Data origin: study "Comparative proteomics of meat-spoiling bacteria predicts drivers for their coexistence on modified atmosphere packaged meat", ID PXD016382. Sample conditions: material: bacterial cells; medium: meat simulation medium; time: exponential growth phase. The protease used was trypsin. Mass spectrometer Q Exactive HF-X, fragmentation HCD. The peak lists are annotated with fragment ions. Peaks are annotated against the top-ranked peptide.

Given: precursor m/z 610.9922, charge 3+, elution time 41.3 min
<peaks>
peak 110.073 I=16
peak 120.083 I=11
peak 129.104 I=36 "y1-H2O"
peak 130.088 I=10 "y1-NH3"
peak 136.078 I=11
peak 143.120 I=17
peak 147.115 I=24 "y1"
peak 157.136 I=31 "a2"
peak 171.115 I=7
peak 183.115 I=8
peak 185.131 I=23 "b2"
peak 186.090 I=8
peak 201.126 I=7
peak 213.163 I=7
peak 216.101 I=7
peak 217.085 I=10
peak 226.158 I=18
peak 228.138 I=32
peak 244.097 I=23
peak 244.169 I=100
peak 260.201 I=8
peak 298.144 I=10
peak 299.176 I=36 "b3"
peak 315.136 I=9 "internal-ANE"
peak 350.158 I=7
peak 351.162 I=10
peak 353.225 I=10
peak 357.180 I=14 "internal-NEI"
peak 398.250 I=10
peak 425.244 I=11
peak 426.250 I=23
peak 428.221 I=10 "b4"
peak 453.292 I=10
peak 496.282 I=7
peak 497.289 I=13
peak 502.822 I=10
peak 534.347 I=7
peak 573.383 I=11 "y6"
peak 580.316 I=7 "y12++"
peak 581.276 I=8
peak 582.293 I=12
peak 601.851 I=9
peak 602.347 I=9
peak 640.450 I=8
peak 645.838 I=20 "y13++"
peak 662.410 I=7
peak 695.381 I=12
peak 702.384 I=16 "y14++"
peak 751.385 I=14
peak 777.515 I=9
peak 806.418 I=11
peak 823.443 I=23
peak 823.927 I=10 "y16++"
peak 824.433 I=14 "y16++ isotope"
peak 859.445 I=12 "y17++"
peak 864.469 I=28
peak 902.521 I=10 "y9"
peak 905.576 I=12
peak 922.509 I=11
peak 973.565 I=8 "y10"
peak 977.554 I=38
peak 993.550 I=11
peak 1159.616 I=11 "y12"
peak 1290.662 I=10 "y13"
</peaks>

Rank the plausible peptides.
LANEIMDAANNTGAAVKK
Probability correct: 99%
Alternatives: none
Apparently also in the isolation window: LNAVQLSYNAK/2 at m/z 610.84, with 228.138 is b2, 695.381 is y6, 823.443 is y7, 922.509 is y8, 993.550 is y9